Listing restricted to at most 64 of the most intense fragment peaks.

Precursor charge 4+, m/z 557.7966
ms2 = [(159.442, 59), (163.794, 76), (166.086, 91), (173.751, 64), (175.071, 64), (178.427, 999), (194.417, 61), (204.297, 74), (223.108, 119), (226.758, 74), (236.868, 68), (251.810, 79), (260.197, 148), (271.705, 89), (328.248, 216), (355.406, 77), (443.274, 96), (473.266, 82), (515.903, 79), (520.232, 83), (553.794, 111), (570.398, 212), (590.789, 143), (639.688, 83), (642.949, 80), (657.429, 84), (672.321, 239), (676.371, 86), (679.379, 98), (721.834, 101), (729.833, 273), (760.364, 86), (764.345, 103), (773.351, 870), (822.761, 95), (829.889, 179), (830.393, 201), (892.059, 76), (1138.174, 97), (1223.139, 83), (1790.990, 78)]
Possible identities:
- KKVITISDYSEC[Carbamidomethyl]KGVMEIK (90%)
Chemical formula: C97H166N24O31S2
Calculated monoisotopic mass: 2227.1592 Da
Matched intensity: 43%
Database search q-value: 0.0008
Protein: Myeloid cell nuclear differentiation antigen (MNDA, P41218)
Location: 263-281
What each peak is: 260.20 -> y2 | 443.27 -> b8 2+ | 515.90 -> y13 3+ | 570.40 -> b5 | 590.79 -> y10 2+ | 672.32 -> y11 2+ | 676.37 -> y6 | 729.83 -> y12 2+ | 764.35 -> y13-H2O 2+ | 773.35 -> y13 2+ | 829.89 -> y14 2+ | 830.39 -> y14 2+ iso1

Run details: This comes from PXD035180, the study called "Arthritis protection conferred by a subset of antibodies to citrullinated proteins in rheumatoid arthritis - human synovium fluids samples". Sample organism: Homo sapiens. Sample conditions: material: synovial fluid, immunoprecipitated; clinical group: rheumatoid arthritis. The protein sample was treated with trypsin for digestion. Acquisition: HCD on Orbitrap Fusion Lumos.